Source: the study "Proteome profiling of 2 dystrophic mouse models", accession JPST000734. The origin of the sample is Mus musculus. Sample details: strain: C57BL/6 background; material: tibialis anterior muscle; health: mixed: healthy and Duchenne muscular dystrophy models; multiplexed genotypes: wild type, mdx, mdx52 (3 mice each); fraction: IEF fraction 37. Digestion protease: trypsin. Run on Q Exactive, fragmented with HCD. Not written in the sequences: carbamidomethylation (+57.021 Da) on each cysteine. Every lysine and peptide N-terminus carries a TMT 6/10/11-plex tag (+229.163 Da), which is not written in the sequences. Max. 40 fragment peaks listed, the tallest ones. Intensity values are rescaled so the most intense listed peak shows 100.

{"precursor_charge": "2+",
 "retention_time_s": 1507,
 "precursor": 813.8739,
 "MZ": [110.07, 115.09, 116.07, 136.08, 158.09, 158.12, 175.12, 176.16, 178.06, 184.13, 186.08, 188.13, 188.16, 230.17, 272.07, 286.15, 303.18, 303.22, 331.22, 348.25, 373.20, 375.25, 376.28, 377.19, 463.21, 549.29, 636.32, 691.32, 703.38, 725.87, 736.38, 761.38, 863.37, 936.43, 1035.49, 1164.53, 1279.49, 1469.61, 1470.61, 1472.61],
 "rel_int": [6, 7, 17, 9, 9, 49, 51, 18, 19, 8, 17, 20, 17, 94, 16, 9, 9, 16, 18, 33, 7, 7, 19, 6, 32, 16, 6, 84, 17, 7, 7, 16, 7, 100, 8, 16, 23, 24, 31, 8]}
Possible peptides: {"TW(diox)SQGDVECQR": "90%"}
Modifications: dioxidation on W2 | Calculated monoisotopic mass: 1625.7307 Da | Precursor mass error: +1.6 ppm | Intensity explained: 56% | Backbone bonds with an ion: 9 of 10 | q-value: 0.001 | Species: Mus musculus | Residues whose order the peaks leave open: G5-D6
Fragment assignments:
| m/z | ion |
|---|---|
| 158.09 | y1-NH3 |
| 175.12 | y1 |
| 230.17 | cleaved tag |
| 286.15 | y2-NH3 |
| 303.18 | y2 |
| 303.22 | a1 |
| 331.22 | b1 |
| 463.21 | y3 |
| 549.29 | b2 |
| 636.32 | b3 |
| 691.32 | y5 |
| 863.37 | y7 |
| 936.43 | b6 |
| 1035.49 | b7 |
| 1164.53 | b8 |
| 1279.49 | y10-NH3 |